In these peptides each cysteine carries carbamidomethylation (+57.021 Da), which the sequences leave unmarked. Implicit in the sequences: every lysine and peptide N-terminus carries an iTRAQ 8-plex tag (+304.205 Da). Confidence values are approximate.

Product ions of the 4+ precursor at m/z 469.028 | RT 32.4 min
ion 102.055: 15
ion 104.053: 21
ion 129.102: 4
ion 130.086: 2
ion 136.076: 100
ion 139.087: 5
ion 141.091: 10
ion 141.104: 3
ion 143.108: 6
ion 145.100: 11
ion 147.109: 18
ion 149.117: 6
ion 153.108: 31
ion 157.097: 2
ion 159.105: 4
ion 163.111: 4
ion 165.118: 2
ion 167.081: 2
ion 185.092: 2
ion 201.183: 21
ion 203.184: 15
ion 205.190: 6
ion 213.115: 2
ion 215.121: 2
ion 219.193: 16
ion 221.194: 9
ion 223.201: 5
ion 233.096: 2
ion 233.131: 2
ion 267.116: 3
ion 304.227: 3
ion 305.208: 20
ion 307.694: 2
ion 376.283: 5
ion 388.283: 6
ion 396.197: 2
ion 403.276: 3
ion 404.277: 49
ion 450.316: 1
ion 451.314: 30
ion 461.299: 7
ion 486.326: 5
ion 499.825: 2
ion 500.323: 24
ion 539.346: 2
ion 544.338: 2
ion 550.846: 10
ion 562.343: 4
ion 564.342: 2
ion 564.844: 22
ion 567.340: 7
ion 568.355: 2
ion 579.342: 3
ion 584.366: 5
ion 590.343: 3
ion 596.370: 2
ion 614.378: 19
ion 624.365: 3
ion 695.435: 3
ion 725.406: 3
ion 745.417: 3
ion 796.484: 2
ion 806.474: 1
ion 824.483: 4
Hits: {"VYKEMYK": 0.99}
Mods: only the fixed ones
Monoisotopic mass: 1872.0947 Da
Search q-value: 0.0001
Precursor neutral mass: 1872.083 Da
Stretches of unproven order: none
Labelled peaks:
imm(E): 102.055
imm(M): 104.053
imm(Y): 136.076
cleaved tag: 305.208
y2^2: 307.694
a1: 376.283
b1: 404.277
y1: 451.314
b3^2: 500.323
a2: 539.346
internal KE-H2O: 544.338
internal KE: 562.343
b4^2: 564.844
b2: 567.340
y2-H2O: 596.370
y2: 614.378
internal YKE: 725.406
y3: 745.417

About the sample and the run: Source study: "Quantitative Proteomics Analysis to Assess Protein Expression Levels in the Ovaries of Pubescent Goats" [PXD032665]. Organism(s): Capra hircus. Sample conditions: strain: Anhui white goat; material: ovary; itraq mix: prepubertal and pubertal ovaries. Protease: trypsin. The mass spectrometer used for acquisition was Q Exactive HF.